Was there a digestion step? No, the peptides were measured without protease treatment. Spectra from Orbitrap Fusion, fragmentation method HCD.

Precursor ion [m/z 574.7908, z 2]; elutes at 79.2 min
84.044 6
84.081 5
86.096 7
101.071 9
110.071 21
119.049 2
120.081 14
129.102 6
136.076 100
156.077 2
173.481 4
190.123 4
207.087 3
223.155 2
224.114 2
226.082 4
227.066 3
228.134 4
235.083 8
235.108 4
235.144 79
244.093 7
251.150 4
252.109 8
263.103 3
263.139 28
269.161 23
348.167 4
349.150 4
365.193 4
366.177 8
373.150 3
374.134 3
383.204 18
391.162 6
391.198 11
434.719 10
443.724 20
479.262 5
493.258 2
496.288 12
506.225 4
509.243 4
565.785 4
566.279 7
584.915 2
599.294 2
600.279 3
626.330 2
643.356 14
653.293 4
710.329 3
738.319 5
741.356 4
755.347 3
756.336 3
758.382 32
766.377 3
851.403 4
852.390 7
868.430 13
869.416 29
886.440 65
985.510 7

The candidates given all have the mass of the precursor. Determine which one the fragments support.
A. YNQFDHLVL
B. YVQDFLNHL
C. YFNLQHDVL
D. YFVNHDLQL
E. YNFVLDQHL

The answer is YVQDFLNHL, option B. The matched b and y ions number 3 for A, 15 for B, 3 for C, 3 for D and 4 for E.

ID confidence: confident, 99%
Matched peaks: Q-NH3 immonium = 84.044, L/I immonium = 86.096, Q immonium = 101.071, H immonium = 110.071, F immonium = 120.081, Y immonium = 136.076, internal-NH-CO = 224.114, internal-VQ = 228.134, internal-DF-CO = 235.108, a2 = 235.144, internal-QD = 244.093, y2-H2O = 251.150, internal-NH = 252.109, internal-DF = 263.103, b2 = 263.139, y2 = 269.161, y3-H2O = 365.193, y3-NH3 = 366.177, y3 = 383.204, internal-QDF = 391.162, b3 = 391.198, y7-H2O++ = 434.719, y7++ = 443.724, y4-NH3 = 479.262, y8++ = 493.258, y4 = 496.288, b4 = 506.225, b8++ = 509.243, parent-H2O++ = 565.785, parent-NH3++ = 566.279, y5-NH3 = 626.330, y5 = 643.356, b5 = 653.293, y6-NH3 = 741.356, y6 = 758.382, b6 = 766.377, y7-H2O = 868.430, y7-NH3 = 869.416, y7 = 886.440, y8 = 985.510